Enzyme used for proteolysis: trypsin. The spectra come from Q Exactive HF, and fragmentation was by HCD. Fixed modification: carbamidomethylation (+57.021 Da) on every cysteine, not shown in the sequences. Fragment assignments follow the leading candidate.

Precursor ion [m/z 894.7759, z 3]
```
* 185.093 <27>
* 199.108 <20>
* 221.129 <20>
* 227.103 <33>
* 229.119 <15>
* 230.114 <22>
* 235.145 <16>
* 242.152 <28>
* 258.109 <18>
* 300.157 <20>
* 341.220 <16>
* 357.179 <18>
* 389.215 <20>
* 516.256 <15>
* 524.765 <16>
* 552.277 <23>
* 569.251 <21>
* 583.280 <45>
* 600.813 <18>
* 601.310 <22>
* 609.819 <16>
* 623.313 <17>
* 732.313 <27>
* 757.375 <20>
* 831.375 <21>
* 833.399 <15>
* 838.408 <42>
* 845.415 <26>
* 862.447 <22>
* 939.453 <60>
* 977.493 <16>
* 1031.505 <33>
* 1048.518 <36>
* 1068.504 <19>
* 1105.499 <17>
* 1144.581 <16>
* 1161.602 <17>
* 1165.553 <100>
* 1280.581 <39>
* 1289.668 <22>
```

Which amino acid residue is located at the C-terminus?
Lysine, symbol K.

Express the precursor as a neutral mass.
That works out to 2681.306 Da: (m/z − 1.00728) × 3.

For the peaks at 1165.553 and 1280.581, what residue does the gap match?
With a residue mass of 115.027, aspartate (D) matches the gap of 115.028.

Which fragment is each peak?
y3+ +NQK: 389.215
y4+ +Y: 552.277
y5+ +A: 623.313
y8+ +GGT: 838.408
y9+ +T: 939.453
y10+ +E: 1068.504
y11+ +P: 1165.553
y11++: 583.280
y12+ +D: 1280.581
b2+ +QT: 230.114
b8+: 862.447
b9+ +W: 1048.518
b9++: 524.765
b10+ +I: 1161.602
b11++ +G: 609.819
b12+ +A: 1289.668
b8-NH3+: 845.415
b9-NH3+: 1031.505
b9-NH3++: 516.256
b10-NH3+: 1144.581
b11-H2O++: 600.813
b11-NH3++: 601.310
internal TP: 199.108
internal PE: 227.103
internal ID: 229.119
internal IGA: 242.152
internal GLE: 300.157
internal GAID: 357.179

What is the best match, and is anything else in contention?
#1 QTPVHGLEWIGAIDPETGGTAYNQK (prob. 0.99)

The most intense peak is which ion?
The signal at m/z 1165.553 corresponds to y11+, namely the last 11 residues (PETGGTAYNQK), charge 1+.

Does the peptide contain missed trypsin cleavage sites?
There are none.

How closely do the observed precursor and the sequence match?
Calc. m/z 894.7768, error -1.0 ppm.